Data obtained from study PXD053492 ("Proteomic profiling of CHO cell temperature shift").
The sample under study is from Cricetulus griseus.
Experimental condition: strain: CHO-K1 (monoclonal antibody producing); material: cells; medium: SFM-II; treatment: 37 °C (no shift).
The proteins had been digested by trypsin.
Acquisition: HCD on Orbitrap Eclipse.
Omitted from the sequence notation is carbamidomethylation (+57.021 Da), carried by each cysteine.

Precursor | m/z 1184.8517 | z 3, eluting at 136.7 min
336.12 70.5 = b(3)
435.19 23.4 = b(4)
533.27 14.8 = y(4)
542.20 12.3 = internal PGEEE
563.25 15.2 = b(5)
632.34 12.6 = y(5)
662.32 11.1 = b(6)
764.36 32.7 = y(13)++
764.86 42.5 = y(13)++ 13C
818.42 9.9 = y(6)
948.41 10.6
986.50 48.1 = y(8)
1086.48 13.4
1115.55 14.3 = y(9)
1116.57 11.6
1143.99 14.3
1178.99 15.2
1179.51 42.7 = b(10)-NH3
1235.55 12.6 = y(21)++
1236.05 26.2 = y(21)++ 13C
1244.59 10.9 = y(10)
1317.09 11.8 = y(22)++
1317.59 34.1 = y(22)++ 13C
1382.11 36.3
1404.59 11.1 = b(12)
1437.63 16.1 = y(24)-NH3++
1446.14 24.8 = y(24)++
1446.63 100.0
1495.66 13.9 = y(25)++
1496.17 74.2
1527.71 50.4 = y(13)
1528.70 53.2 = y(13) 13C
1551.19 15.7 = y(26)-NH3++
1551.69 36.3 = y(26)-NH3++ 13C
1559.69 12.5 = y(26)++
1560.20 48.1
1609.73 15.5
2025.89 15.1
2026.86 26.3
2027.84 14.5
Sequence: DGYVQVEEYIADLYSEEPGEEEPAWVQTER with a sodium ion in place of a proton (+21.982 Da); the site is not settled
How sure: 90%
Competing matches: n/a
Measured neutral mass: 3551.533 Da